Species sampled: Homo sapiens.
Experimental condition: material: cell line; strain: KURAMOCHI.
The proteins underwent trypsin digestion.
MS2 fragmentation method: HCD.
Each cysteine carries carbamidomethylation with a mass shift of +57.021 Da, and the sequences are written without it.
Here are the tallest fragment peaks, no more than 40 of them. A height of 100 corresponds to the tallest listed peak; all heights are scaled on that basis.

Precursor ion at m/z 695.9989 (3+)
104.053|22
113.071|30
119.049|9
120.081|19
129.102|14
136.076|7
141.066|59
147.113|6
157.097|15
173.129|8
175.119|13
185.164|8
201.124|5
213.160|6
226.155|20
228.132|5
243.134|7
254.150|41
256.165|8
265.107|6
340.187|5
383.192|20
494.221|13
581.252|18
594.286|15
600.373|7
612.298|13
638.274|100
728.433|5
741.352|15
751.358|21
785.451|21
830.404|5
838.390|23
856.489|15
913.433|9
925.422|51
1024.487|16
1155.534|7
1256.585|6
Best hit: (carb)-PLEQTFATMVSSLGSGMMR (0.99)
Modified residues: carbamylation on the N-terminus
Precursor error: +2.7 ppm
Explained intensity: 80%
Precursor neutral mass: 2084.975 Da
Residues whose order the peaks leave open: Q4-T5, F6-A7, G16-M18
Matched peaks:
immonium M: 104.053
a1: 113.071
immonium F: 120.081
b1: 141.066
internal SL-CO: 173.129
y1: 175.119
internal SL: 201.124
a2: 226.155
internal LE: 243.134
b2: 254.150
b3: 383.192
y4: 494.221
y5: 581.252
b5-H2O: 594.286
b5: 612.298
y6: 638.274
b6-H2O: 741.352
y7: 751.358
b7: 830.404
y8: 838.390
b8-H2O: 913.433
y9: 925.422
y10: 1024.487
y11: 1155.534
y12: 1256.585